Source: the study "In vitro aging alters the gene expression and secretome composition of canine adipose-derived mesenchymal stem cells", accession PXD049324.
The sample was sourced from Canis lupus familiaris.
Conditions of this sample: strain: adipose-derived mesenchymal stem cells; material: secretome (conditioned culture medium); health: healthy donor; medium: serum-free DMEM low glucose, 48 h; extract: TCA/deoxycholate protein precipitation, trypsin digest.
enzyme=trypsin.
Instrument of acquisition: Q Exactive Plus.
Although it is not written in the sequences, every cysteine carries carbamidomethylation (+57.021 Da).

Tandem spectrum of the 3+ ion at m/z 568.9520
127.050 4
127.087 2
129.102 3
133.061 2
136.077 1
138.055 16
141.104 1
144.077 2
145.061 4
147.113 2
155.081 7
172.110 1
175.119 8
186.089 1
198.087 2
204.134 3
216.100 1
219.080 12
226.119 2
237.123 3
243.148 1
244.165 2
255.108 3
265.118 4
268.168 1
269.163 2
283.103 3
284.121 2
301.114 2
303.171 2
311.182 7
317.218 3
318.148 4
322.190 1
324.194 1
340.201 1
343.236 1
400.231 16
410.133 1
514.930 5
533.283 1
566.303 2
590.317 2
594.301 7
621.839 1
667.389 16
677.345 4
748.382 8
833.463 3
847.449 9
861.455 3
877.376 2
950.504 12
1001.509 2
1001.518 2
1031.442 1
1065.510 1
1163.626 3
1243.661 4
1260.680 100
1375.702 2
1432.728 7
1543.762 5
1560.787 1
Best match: GSQGDPGRPGEPGLPGAR
Probability: 99%
Chemical formula: C70H113N25O25 | Monoisotopic mass: 1703.8339 Da | Precursor error: +0.1 ppm | Backbone bonds with an ion: 9 of 17 | Protein match: Collagen type V alpha 2 chain (COL5A2, A0A8C0N620) | Taxon: Canis lupus
Fragment assignments: 1260.680 (y13) | 400.231 (y4) | 667.389 (y7) | 950.504 (y10) | 175.119 (y1) | 1432.728 (y15) | 155.081 (internal-PG) | 311.182 (internal-PGR) | 594.301 (internal-PGRPGE) | 1543.762 (y16-NH3) | 127.050 (b2-H2O) | 1243.661 (y13-NH3) | 145.061 (b2) | 1163.626 (y12) | 255.108 (b3-H2O) | 127.087 (internal-PG-CO) | 301.114 (internal-QGD) | 226.119 (internal-PGA) | 1375.702 (y14) | 1560.787 (y16) | 621.839 (y13-H2O^2) | 268.168 (internal-PGL)